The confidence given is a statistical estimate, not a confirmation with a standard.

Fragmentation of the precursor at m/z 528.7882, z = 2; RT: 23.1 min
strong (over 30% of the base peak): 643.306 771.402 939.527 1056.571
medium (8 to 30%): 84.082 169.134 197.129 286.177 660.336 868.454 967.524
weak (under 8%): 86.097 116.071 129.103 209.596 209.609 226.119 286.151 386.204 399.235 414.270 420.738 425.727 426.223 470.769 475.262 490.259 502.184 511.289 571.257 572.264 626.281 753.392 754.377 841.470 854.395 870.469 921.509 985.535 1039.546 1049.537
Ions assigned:
286.177 → y3
414.270 → y4
286.151 → b2
399.235 → b3
643.306 → b5
771.402 → b6
386.204 → b6²⁺
868.454 → b7
967.524 → b8
511.289 → y5-H2O
626.281 → b5-NH3
753.392 → b6-H2O
754.377 → b6-NH3
425.727 → b7-H2O²⁺
475.262 → b8-H2O²⁺
939.527 → a8
1056.571 → precursor
169.134 → int(PV-CO)
197.129 → int(PV)
84.082 → imm K-NH3
86.097 → imm L/I
Proposed sequence: REIEDKPVA
Certainty: high
Lower-ranked matches: none close
PTMs: none
Calculated monoisotopic mass: 1055.5611 Da
Error: +0.7 ppm
Backbone bonds with an ion: 6 of 8
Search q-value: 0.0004
Source protein: Nesprin-1 (SYNE1, Q8NF91)
Location: 5759-5767
Taxon: Homo sapiens
Order not fixed by the main ion series: R1-E2, E4-D5

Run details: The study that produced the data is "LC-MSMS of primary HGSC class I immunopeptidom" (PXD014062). Taxon: Homo sapiens. Recorded for this sample: material: ovarian tumor tissue; clinical group: high-grade serous ovarian carcinoma; extract: MHC class I immunoprecipitated peptides (W6/32). Prep note: protease digestion skipped. What were the spectra measured on? Q Exactive HF.